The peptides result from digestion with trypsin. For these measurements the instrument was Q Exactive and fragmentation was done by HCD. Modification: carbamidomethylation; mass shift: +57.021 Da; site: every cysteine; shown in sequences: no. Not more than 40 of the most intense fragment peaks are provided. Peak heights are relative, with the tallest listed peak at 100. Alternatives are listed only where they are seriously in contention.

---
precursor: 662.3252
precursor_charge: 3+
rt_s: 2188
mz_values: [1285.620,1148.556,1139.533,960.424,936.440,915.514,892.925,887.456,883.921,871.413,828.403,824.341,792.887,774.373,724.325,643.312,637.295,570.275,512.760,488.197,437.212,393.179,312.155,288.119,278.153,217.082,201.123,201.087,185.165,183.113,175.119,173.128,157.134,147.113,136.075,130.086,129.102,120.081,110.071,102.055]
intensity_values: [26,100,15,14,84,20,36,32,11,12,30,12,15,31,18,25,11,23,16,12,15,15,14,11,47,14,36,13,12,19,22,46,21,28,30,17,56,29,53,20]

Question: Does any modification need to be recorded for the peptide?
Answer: The answer is no.

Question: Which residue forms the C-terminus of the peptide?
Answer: K, that is, lysine.

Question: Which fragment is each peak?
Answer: y1 +K (147.113), y2 +M (278.153), y3 +D (393.179), y6 +NWM (824.341), y9 +PVK (1148.556), y10 +H (1285.620), y10 2+ (643.312), y13 2+ +EAV (792.887), y14 2+ +A (828.403), y15 2+ +E (892.925), y16 2+ +S (936.440), b2 +IS (201.123), y1-H2O (129.102), y1-NH3 (130.086), y15-H2O 2+ (883.921), b2-H2O (183.113), b3-H2O (312.155), a2 (173.128), int EA (201.087), int SE (217.082), int SEA (288.119), int EAVH (437.212), immonium E (102.055), immonium H (110.071)

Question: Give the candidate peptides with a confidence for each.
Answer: ISEAEAVHPVKNWMDMK
Assignment confidence: almost certain, 99%
Alternatives: none in contention

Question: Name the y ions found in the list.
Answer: y1, y2, y3, y6, y9, y10, y13, y14, y15 and y16.

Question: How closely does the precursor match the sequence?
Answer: Calculation gives m/z 662.3255, hence an error of -0.4 ppm.

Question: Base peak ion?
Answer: It is y9 at m/z 1148.556: the last 9 residues (PVKNWMDMK), charge 1+.